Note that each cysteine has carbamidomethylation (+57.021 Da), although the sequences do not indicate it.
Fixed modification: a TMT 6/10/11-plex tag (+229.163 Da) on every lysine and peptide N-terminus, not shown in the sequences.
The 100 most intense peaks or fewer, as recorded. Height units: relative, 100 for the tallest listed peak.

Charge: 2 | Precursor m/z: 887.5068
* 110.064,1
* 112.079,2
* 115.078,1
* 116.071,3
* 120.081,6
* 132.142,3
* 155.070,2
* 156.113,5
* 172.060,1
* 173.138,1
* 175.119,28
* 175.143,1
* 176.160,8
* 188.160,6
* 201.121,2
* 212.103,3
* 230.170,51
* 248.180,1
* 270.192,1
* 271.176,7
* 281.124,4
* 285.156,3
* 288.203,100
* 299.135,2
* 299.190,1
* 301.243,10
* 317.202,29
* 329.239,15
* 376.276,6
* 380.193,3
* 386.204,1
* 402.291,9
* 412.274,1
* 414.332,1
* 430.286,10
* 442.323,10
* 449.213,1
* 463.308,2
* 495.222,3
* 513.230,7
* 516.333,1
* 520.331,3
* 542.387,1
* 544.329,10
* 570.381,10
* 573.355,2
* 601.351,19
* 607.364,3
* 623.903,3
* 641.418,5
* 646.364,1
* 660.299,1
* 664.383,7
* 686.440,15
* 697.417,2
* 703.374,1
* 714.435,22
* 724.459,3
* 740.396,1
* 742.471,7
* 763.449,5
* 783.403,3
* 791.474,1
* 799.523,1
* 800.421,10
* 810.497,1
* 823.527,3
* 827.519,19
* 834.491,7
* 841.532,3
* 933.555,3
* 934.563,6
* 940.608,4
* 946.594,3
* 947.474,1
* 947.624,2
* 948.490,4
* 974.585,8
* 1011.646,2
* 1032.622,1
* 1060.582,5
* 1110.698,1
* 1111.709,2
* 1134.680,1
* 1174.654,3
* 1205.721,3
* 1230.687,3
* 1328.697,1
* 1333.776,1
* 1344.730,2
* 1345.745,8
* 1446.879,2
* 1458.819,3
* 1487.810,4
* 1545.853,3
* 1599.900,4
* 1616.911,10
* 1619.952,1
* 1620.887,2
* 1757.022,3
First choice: SINGILFPGGSVDLR
Reliability: 0.99
Runners-up: none
Elemental formula: C77[13C]4H133N20[15N]O23
Calculated mass: 1772.9988 Da
Mass error: +0.2 ppm
Measured neutral mass: 1772.999 Da
Order not shown by the fragments: G9-D13
Matched peaks: 175.119 y1 | 288.203 y2 | 703.374 y7 | 800.421 y8 | 1060.582 y10 | 1230.687 y12 | 1344.730 y13 | 317.202 b1 | 430.286 b2 | 544.329 b3 | 601.351 b4 | 714.435 b5 | 827.519 b6 | 974.585 b7 | 1599.900 b14 | 270.192 y2-H2O | 271.176 y2-NH3 | 386.204 y3-NH3 | 783.403 y8-NH3 | 412.274 b2-H2O | 810.497 b6-NH3 | 402.291 a2 | 516.333 a3 | 573.355 a4 | 686.440 a5 | 799.523 a6 | 946.594 a7 | 212.103 internal PGG | 285.156 internal ING | 299.135 internal PGGS | 513.230 internal PGGSVD | 120.081 F immonium | 230.170 whole tag

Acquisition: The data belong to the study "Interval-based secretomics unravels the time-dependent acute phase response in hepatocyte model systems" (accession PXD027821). The biological material was derived from Homo sapiens. The sample: material: secretome (cell culture supernatant). Enzymatic digestion was performed using trypsin. The measurements were made on Q Exactive.